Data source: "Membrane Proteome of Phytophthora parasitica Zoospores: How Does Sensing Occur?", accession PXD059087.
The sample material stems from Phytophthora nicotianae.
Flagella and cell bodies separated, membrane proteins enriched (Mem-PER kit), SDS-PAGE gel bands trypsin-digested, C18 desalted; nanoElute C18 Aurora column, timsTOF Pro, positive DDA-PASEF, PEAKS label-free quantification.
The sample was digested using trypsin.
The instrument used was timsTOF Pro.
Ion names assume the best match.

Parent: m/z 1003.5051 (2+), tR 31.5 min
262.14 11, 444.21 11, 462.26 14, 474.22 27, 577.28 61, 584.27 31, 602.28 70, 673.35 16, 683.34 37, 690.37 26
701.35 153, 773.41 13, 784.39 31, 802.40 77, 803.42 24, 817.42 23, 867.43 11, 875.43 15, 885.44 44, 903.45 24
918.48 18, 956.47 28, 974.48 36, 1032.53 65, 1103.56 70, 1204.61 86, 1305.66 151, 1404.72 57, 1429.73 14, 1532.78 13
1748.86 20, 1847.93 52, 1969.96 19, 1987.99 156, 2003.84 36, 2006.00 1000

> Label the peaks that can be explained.
262.14 is y2, 462.26 is y4, 577.28 is y5, 690.37 is y6, 918.48 is y8, 1032.53 is y9, 1103.56 is y10, 1204.61 is y11, 1305.66 is y12, 1404.72 is y13, 1532.78 is y14, 817.42 is y15(2+), 1748.86 is y16, 1847.93 is y17, 474.22 is b5, 602.28 is b6, 701.35 is b7, 802.40 is b8, 903.45 is b9, 974.48 is b10, 1429.73 is b14, 673.35 is y6-NH3, 584.27 is b6-H2O, 683.34 is b7-H2O, 784.39 is b8-H2O, 885.44 is b9-H2O, 956.47 is b10-H2O, 2006.00 is parent, 444.21 is VDTQ internal

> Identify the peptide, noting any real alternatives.
SAVDTQVTTANDLIDTVDK
Chance of being right: 0.99

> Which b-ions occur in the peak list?
b5, b6, b7, b8, b9, b10 and b14.

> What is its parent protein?
Uncharacterized protein (L914_16212, W2MLH1), residues 433 to 451; it is shared, with other genes numbering 3.

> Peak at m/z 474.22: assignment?
Identity of m/z 474.22: b5 - the first 5 residues (SAVDT), charge 1+.